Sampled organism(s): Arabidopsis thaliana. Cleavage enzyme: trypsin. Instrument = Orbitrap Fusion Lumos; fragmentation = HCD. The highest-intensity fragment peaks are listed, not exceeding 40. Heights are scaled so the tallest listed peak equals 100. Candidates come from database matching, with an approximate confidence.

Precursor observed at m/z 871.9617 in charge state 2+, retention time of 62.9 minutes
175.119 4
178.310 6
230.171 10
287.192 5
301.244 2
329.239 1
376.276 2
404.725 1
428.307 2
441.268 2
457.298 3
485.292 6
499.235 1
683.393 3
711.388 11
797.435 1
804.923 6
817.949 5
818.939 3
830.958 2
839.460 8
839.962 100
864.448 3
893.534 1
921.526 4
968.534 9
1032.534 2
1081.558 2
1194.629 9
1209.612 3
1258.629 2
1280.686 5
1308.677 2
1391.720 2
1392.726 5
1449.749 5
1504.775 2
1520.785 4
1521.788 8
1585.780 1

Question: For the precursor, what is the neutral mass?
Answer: Neutral mass: 1741.909 Da; formula: (m/z − 1.00728) × 2.

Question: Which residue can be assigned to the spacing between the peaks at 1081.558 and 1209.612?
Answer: The gap amounts to 128.054; the matching residue is glutamine (Q) at residue mass 128.059.

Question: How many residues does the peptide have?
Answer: It has 13 residues.

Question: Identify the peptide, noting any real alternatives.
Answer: [+229.1629]-GPTPEPLC[+57.0215]QVM[+15.9949]LR
How sure: 99%

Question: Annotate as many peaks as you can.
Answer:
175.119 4 y1
178.310 6 unknown
230.171 10 tag ion
287.192 5 b1
301.244 2 unknown
329.239 1 unknown
376.276 2 unknown
404.725 1 unknown
428.307 2 unknown
441.268 2 unknown
457.298 3 a3
485.292 6 b3
499.235 1 unknown
683.393 3 a5
711.388 11 b5
797.435 1 unknown
804.923 6 unknown
817.949 5 unknown
818.939 3 unknown
830.958 2 unknown
839.460 8 unknown
839.962 100 p-CH4SO 2+
864.448 3 unknown
893.534 1 a7
921.526 4 b7
968.534 9 y8-CH4SO
1032.534 2 y8
1081.558 2 b8
1194.629 9 y10-CH4SO
1209.612 3 b9
1258.629 2 y10
1280.686 5 a10
1308.677 2 b10
1391.720 2 b11-CH4SO
1392.726 5 y12-CH4SO
1449.749 5 unknown
1504.775 2 unknown
1520.785 4 unknown
1521.788 8 unknown
1585.780 1 unknown